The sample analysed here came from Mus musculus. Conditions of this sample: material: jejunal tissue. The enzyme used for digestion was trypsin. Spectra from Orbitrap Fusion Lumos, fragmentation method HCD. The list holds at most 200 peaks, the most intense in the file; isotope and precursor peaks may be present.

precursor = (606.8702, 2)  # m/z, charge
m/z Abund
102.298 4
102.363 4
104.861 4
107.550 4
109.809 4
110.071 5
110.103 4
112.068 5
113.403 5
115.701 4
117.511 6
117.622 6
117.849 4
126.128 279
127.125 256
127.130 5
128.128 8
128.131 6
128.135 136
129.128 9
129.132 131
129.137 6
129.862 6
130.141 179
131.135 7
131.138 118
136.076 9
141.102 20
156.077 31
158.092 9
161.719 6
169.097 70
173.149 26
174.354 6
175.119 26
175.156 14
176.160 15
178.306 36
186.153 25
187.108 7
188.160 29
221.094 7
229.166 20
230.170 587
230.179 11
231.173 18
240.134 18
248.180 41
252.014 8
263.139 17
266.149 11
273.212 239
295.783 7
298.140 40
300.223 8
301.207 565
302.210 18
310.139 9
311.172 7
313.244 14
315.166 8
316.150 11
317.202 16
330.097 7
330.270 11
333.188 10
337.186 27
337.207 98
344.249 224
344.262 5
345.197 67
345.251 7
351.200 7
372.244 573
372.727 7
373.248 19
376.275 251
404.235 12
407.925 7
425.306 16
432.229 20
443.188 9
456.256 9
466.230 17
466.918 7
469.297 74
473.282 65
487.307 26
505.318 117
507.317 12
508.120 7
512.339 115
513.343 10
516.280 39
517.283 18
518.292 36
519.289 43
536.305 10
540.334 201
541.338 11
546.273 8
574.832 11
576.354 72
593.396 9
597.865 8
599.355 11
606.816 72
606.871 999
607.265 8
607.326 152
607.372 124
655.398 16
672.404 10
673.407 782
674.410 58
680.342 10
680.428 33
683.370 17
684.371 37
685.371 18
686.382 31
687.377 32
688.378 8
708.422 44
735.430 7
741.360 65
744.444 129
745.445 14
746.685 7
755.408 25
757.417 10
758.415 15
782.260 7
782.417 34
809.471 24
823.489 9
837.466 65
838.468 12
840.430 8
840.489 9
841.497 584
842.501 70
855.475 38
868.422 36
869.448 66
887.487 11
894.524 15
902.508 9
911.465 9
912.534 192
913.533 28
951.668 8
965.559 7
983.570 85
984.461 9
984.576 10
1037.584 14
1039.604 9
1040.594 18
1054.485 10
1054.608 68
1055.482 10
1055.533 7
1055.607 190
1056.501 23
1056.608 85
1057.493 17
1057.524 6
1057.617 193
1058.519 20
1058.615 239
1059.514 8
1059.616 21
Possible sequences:
* (+229.16)-AAPAPAEK(+229.16) | almost certain
PTMs: a TMT 6/10/11-plex tag on the N-terminus and a TMT 6/10/11-plex tag on K8 | Theoretical neutral mass: 1211.7280 Da | Error: -1.7 ppm | Bonds covered: 7 of 7 | Protein: Histone H1.4 (H1-4, P43274)
Fragment assignments: 126.128 (tag reporter), 127.125 (tag reporter), 127.130 (tag reporter), 128.128 (tag reporter), 128.131 (tag reporter), 128.135 (tag reporter), 129.128 (tag reporter), 129.132 (tag reporter), 129.137 (tag reporter), 130.141 (tag reporter), 131.135 (tag reporter), 131.138 (tag reporter), 141.102 (internal AP-CO), 169.097 (internal AP), 230.170 (tag ion), 231.173 (tag ion iso1), 240.134 (internal APA), 266.149 (internal PAP), 273.212 (a1), 298.140 (internal PAE), 301.207 (b1), 302.210 (b1 iso1), 337.186 (internal APAP), 337.207 (y4 2+), 344.249 (a2), 345.251 (a2 iso1), 372.244 (b2), 372.727 (y5 2+), 373.248 (b2 iso1), 376.275 (y1), 466.230 (internal PAPAE), 469.297 (b3), 487.307 (y2-H2O), 505.318 (y2), 512.339 (a4), 513.343 (a4 iso1), 540.334 (b4), 541.338 (b4 iso1), 576.354 (y3), 597.865 (precursor-H2O 2+), 606.871 (precursor 2+), 607.372 (precursor 2+ iso1), 655.398 (y4-H2O), 673.407 (y4), 674.410 (y4 iso1), 680.428 (a6), 708.422 (b6), 744.444 (y5), 745.445 (y5 iso1), 809.471 (a7), 823.489 (y6-H2O), 837.466 (b7), 838.468 (b7 iso1), 841.497 (y6), 842.501 (y6 iso1), 894.524 (y7-H2O), 912.534 (y7), 913.533 (y7 iso1)